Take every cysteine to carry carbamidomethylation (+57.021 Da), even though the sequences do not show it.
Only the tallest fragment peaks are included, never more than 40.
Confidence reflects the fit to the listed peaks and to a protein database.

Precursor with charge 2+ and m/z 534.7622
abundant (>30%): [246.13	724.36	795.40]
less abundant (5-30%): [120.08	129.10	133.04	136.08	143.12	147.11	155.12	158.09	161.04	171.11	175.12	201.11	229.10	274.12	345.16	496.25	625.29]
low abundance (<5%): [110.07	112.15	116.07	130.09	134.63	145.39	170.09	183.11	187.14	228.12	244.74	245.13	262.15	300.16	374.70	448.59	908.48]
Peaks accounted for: a2 246.13, y7 795.40, y6 724.36, y5 625.29, b3 345.16, b2 274.12, y4 496.25, a1 133.04, Imm-Y 136.08, y1 175.12, int. AV 171.11, int. AV-CO 143.12, y1-NH3 158.09, y2-NH3 245.13, y8 908.48, int. AVE 300.16, y2 262.15
Suggested sequence: CLAVEYASR
Match probability: 99%
Formula: C45H73N13O15S; Cleavages seen: 7 of 8; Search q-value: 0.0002; Neutral mass: 1067.510 Da; Order not fixed by the main ion series: Y6-A7

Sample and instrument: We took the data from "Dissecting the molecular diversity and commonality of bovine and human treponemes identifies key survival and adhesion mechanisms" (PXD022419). Recorded for this sample: organism: Treponema pedis; material: cell pellet. Digested with trypsin. Instrument | Q Exactive.